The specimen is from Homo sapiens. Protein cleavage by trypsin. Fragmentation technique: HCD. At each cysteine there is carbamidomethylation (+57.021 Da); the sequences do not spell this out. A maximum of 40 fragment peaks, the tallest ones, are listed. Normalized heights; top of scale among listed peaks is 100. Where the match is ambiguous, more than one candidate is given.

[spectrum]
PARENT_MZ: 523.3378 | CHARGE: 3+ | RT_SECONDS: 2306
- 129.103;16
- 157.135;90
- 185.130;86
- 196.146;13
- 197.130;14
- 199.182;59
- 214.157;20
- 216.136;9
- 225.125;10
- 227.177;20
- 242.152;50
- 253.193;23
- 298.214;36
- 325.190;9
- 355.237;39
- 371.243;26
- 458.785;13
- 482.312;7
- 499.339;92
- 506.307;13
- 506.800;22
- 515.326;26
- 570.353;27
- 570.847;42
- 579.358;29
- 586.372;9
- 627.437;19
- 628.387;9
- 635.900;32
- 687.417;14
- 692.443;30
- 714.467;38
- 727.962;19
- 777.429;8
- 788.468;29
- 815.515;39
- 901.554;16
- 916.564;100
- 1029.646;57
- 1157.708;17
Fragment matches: 129.103: y1-H2O, 157.135: a2, 185.130: b2, 197.130: int(PV), 199.182: int(LI-CO), 214.157: int(IQ-CO), 216.136: int(SK), 227.177: int(LI), 242.152: int(IQ), 298.214: b3, 355.237: int(LIQ), 458.785: y8++, 482.312: y4-NH3, 499.339: y4, 515.326: y9++, 570.353: y10-H2O++, 570.847: y10-NH3++, 579.358: y10++, 627.437: y5, 635.900: y11++, 692.443: y12++, 714.467: y6, 727.962: y13++, 815.515: y7, 916.564: y8, 1029.646: y9, 1157.708: y10
Leading candidate: LALIQITTSKPVRK
Est. probability: 99%
Molecular formula: C71H130N20O19
Error: +6.0 ppm
Matched intensity: 84%
Protein: BBSome complex member BBS7 (BBS7, Q8IWZ6)
Residues: 216-229
Organism: Homo sapiens
Precursor neutral mass: 1566.992 Da